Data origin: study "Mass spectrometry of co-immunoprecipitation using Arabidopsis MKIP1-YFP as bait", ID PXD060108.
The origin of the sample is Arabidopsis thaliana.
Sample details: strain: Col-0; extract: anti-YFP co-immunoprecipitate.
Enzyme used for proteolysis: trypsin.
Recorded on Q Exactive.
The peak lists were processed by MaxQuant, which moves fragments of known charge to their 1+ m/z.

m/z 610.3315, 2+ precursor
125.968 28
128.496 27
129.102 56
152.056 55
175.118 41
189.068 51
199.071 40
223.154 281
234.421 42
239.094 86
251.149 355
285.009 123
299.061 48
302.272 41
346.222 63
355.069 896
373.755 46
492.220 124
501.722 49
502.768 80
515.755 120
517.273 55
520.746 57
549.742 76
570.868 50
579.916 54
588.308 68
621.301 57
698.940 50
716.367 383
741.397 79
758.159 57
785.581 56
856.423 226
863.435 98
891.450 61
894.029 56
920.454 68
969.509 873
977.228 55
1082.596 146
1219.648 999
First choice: HLLDQGGPVQR
Reliability: confident, 99%
Formula: C52H86N18O16
Error: +1.3 ppm
Bonds covered: 5 of 10
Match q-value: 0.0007
Precursor neutral mass: 1218.648 Da
Labelled peaks: y1+ = 175.118, y7+ = 741.397, y8+ = 856.423, y9+ = 969.509, y10+ = 1082.596, b2+ = 251.149, b3-H2O+ = 346.222, a2+ = 223.154, precursor+ = 1219.648